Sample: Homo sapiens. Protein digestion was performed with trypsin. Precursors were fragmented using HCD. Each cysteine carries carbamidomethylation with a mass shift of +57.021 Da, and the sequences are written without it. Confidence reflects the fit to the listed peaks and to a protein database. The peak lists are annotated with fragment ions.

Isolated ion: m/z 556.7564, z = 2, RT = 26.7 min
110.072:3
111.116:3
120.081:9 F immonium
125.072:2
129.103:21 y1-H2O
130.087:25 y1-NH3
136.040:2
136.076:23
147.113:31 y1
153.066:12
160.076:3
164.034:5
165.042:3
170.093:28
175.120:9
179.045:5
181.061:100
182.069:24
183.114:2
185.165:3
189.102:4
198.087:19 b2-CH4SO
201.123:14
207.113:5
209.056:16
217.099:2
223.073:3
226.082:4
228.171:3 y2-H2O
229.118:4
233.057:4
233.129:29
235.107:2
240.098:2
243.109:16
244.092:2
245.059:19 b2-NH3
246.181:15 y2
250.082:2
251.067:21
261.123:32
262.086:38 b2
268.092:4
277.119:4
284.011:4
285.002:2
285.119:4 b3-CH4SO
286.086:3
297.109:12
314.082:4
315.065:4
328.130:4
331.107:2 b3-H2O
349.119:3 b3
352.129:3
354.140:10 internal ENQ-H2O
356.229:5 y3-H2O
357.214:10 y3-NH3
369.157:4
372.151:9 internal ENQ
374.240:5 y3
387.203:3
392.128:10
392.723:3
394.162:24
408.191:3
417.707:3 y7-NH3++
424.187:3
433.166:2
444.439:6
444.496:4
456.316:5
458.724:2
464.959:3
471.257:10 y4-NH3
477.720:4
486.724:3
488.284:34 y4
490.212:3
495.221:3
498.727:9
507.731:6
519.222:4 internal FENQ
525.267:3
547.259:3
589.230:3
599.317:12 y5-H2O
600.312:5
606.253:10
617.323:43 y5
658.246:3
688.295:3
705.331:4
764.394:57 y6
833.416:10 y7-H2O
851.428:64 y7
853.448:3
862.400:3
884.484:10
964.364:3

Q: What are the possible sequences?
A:
1. NM(ox)SFENQVK, very high, 99%

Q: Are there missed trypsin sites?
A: Missed cleavages: none.

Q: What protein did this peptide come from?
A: Intraflagellar transport protein 74 homolog (IFT74, Q96LB3), residues 221 to 229.